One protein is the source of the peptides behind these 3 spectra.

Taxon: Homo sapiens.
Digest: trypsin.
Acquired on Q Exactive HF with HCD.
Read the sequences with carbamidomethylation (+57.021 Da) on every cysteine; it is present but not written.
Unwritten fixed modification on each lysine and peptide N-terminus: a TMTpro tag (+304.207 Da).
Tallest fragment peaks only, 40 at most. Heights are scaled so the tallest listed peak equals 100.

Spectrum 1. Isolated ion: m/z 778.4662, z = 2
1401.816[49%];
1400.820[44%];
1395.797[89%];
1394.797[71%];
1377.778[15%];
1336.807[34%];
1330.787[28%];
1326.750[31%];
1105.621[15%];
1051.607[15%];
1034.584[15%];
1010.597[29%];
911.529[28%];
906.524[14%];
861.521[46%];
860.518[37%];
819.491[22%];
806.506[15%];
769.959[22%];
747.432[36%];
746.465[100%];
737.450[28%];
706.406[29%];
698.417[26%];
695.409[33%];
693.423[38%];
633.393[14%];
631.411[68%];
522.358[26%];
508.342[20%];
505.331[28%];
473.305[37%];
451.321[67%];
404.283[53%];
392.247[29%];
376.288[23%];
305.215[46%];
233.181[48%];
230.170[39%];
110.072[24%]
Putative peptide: SISNLSQAK
Confidence: 0.90
Assigned peaks: 451.321 y1, 305.215 whole tag, 392.247 b1, 706.406 b4, 505.331 b2, 737.450 y4, 522.358 y2, 769.959 p-NH3(2+), 819.491 b5, 1051.607 y7, 1105.621 b8, 1034.584 b7, 906.524 b6, 633.393 y3-NH3

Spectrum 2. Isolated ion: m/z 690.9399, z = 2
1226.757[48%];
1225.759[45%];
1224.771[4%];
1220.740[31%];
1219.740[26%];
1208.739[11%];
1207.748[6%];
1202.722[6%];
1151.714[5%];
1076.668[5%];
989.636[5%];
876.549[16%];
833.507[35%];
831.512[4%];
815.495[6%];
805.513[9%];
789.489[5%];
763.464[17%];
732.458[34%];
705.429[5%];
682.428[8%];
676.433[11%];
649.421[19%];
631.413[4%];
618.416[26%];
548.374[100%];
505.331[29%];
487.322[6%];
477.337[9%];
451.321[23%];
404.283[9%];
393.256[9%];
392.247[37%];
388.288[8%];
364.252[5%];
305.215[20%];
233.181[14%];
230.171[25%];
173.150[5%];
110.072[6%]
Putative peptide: SILNTPK
Confidence: 0.99
Assigned peaks: 548.374 y2, 392.247 b1, 833.507 b5, 732.458 b4, 505.331 b2, 618.416 b3, 451.321 y1, 305.215 whole tag, 649.421 y3, 763.464 y4, 876.549 y5, 477.337 a2, 805.513 a5, 682.428 p-NH3(2+), 815.495 b5-H2O, 487.322 b2-H2O, 989.636 y6, 364.252 a1, 631.413 y3-H2O

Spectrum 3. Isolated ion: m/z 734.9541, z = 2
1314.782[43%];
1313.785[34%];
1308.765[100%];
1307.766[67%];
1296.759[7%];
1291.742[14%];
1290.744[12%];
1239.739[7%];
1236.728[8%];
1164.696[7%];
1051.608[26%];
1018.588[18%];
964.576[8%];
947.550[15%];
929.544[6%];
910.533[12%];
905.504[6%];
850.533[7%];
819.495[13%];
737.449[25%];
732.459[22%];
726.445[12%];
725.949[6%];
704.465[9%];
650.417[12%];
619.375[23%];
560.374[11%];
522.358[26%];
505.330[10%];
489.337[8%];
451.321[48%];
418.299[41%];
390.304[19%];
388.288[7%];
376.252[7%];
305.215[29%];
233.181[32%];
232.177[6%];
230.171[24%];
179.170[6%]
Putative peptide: ISNLSQAK
Confidence: 0.99
Assigned peaks: 451.321 y1, 418.299 b1, 305.215 whole tag, 1051.608 y7, 522.358 y2, 737.449 y4, 619.375 b3, 732.459 b4, 390.304 a1, 1018.588 b7, 947.550 b6, 819.495 b5, 650.417 y3, 726.445 p-NH3(2+), 505.330 b2, 704.465 a4, 964.576 y6, 850.533 y5, 725.949 p-H2O(2+), 929.544 b6-H2O

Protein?
Nuclear mitotic apparatus protein 1 (NUMA1, Q14980).